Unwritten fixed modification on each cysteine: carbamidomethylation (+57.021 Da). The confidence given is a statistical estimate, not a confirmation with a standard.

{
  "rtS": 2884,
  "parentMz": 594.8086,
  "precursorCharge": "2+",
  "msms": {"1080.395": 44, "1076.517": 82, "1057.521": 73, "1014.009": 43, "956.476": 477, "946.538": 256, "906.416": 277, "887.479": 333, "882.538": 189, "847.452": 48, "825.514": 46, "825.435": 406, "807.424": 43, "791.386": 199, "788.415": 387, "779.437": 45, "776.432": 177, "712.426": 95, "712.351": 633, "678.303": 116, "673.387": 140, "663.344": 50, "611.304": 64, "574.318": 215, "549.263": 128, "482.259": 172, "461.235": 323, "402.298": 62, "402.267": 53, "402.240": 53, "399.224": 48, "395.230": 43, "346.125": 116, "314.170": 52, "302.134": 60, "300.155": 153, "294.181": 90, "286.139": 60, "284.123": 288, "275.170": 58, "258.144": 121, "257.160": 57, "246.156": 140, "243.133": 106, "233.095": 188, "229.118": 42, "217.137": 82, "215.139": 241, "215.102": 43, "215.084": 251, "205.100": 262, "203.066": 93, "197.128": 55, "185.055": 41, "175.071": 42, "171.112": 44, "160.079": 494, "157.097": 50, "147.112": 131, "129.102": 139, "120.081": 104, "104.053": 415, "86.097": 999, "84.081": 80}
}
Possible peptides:
  DSVVDVIGEQK (0.99)
Chemical formula: C50H85N13O20
Theoretical neutral mass: 1187.6034 Da
Error: -0.6 ppm
Share of listed intensity explained: 36%
Source protein: Isocitrate dehydrogenase [NAD] subunit, mitochondrial (G4V5Y0)
Organism: Schistosoma mansoni
Annotation:
imm. K-17: 84.081
imm. L/I: 86.097
y1-18: 129.102
y1: 147.112
a2: 175.071
b2-18: 185.055
b2: 203.066
y2-18: 257.160
y2-17: 258.144
y2: 275.170
b3-18: 284.123
internal-IGE: 300.155
b3: 302.134
internal-VVD: 314.170
internal-VIGE: 399.224
y4: 461.235
y5: 574.318
y6: 673.387
y7: 788.415
y8: 887.479
Probably mixed in: MTMLTESTFK/2 at m/z 594.79, with b2 233.095, y2 294.181, y3 395.230, y4 482.259, y5 611.304, y6 712.351, y7 825.435, y8 956.476, y9 1057.521

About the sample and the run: The analysed material came from Schistosoma mansoni. Conditions of this sample: material: esophageal fragment of adult worm; time: adult, 45 days after mouse infection. Protein digestion was performed with trypsin. Run on Q Exactive HF.